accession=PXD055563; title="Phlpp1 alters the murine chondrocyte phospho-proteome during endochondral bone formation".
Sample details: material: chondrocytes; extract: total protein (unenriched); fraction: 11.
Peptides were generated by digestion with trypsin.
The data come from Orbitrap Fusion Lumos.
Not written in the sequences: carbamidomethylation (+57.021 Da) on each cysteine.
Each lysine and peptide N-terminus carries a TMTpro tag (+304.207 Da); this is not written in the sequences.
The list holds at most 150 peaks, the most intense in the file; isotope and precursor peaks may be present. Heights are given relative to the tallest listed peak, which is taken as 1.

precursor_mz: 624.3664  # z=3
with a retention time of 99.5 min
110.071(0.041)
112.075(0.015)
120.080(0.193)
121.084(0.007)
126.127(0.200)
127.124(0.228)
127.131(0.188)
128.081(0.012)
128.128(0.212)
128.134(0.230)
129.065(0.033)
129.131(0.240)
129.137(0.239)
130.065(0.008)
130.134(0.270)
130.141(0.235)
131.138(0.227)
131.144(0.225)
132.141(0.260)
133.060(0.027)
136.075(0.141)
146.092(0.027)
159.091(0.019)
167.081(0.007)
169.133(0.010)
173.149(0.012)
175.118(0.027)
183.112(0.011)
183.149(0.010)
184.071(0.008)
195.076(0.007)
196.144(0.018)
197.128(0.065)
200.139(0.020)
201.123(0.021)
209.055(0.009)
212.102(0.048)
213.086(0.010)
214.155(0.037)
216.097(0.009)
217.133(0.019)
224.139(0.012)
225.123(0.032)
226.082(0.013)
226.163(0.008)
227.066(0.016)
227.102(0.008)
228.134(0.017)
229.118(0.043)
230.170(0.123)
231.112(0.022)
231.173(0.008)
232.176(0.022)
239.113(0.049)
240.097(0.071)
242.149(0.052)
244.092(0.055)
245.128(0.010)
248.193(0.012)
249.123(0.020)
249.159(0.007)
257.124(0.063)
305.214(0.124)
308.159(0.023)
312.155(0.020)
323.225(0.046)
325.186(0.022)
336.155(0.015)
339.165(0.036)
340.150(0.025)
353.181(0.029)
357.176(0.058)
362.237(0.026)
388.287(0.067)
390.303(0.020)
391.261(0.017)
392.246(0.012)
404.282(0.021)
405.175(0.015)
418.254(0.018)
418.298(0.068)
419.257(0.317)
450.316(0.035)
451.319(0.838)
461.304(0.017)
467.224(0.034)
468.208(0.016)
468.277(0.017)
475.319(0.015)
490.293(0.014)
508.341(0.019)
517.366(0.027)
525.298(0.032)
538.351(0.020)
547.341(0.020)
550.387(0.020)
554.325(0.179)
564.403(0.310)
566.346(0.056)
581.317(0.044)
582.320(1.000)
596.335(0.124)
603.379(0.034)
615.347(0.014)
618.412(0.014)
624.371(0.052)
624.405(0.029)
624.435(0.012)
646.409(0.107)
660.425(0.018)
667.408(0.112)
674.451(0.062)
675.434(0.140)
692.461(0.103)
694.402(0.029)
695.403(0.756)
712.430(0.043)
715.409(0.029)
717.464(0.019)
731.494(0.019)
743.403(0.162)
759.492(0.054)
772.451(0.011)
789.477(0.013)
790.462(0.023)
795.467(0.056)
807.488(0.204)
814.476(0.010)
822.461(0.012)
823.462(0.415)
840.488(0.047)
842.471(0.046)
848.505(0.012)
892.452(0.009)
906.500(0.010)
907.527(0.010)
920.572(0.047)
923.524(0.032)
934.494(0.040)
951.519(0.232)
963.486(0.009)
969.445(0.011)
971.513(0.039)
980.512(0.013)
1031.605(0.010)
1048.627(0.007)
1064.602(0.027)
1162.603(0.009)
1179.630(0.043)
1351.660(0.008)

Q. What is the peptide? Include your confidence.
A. NYLQQLDQLK (very high, 99%)

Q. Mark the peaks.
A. 126.127 is reporter ion; 127.124 is reporter ion; 127.131 is reporter ion; 128.128 is reporter ion; 128.134 is reporter ion; 129.131 is reporter ion; 129.137 is reporter ion; 130.134 is reporter ion; 130.141 is reporter ion; 131.138 is reporter ion; 131.144 is reporter ion; 132.141 is reporter ion; 136.075 is Y immonium; 201.123 is int(LD-CO); 214.155 is int(LQ-CO); 216.097 is int(DQ-CO); 226.163 is y1 2+; 229.118 is int(LD); 242.149 is int(LQ); 244.092 is int(DQ); 257.124 is int(QQ); 305.214 is cleaved tag; 357.176 is int(QLD); 391.261 is a1; 419.257 is b1; 451.319 is y1; 554.325 is a2; 564.403 is y2; 582.320 is b2; 624.371 is prec 3+; 667.408 is a3; 674.451 is y3-H2O; 675.434 is y3-NH3; 692.461 is y3; 695.403 is b3; 789.477 is y4-H2O; 790.462 is y4-NH3; 795.467 is a4; 807.488 is y4; 823.462 is b4; 920.572 is y5; 923.524 is a5; 934.494 is b5-NH3; 951.519 is b5; 1031.605 is y6-NH3; 1048.627 is y6; 1064.602 is b6; 1162.603 is b7-NH3; 1179.630 is b7